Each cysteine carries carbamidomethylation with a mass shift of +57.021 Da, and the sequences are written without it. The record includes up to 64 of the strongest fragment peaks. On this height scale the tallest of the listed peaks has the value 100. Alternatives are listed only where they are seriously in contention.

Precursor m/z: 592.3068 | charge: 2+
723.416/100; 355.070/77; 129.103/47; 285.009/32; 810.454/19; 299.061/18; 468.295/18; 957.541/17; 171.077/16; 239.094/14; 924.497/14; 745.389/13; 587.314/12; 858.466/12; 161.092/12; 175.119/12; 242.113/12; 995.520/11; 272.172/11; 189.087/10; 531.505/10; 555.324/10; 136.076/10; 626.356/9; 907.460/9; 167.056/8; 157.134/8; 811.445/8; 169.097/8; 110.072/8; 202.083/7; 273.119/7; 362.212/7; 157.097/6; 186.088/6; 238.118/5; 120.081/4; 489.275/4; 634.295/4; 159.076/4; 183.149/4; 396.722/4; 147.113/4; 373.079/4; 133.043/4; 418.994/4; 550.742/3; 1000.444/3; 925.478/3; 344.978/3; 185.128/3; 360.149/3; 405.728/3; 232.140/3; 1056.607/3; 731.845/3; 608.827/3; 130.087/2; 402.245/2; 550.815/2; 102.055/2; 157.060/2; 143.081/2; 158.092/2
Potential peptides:
* TSANSPASPVPR (near certain, 99%)
Modifications: none | Precursor error: -0.2 ppm | Matched intensity: 45% | Backbone bonds with an ion: 9 of 11 | Source protein: PDZ domain-containing protein (TB927.1.4280, Q4GYF0) | Protein positions: 285-296 | Organism: Trypanosoma brucei | Neutral mass: 1182.599 Da
Annotated peaks: y1-NH3 (158.092) | SA internal (159.076) | a2 (161.092) | PA internal (169.097) | b2-H2O (171.077) | y1 (175.119) | AN internal (186.088) | b2 (189.087) | NS internal (202.083) | b3-H2O (242.113) | y2 (272.172) | SAN internal (273.119) | SANS internal (360.149) | y7++ (362.212) | y8-H2O++ (396.722) | y8++ (405.728) | y4 (468.295) | y5 (555.324) | y6 (626.356) | y7 (723.416) | y8 (810.454) | y9-NH3 (907.460) | y9 (924.497) | y10 (995.520)

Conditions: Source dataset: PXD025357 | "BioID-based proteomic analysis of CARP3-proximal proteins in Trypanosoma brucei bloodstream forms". Species of origin: Trypanosoma brucei. Sample conditions: material: cells; time: bloodstream form. Protein cleavage by trypsin. The mass spectrometer was Q Exactive. Note that fragments of known charge are reported as if singly charged.